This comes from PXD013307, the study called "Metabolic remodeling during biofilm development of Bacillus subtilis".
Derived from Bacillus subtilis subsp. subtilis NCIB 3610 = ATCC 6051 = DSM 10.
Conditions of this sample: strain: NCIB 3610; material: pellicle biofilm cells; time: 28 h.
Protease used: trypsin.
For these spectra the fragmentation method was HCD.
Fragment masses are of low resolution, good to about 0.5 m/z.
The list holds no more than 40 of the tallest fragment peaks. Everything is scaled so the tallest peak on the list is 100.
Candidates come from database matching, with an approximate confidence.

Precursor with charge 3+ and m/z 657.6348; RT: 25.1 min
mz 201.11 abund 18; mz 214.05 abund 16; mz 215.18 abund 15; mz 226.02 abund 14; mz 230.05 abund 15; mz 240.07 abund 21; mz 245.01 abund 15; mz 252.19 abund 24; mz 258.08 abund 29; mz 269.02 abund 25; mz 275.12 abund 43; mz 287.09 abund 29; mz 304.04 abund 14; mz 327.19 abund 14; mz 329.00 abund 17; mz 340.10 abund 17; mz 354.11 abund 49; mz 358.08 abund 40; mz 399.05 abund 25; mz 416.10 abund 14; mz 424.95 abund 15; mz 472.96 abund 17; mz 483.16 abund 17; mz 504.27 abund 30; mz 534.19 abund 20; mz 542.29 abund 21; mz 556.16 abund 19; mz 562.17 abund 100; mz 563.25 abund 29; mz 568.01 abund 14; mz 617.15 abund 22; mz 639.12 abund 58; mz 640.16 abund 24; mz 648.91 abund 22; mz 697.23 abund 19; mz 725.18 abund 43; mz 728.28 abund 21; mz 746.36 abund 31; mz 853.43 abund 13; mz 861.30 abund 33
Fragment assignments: 562.17 b4 | 275.12 y2 | 725.18 b5 | 861.30 y7 | 746.36 y6 | 504.27 y4 | 258.08 y2-NH3 | 563.25 b4 13C | 399.05 b3 | 252.19 b2 | 617.15 y5 | 728.28 y6-H2O | 534.19 a4 | 556.16 b8++ | 853.43 b6
ID: HNFYYQEQDEINDKK (confident)
Modifications: none
Calculated monoisotopic mass: 1969.8806 Da
Mass error: +1.0 ppm
Taxon: Bacillus subtilis
Observed mass: 1969.883 Da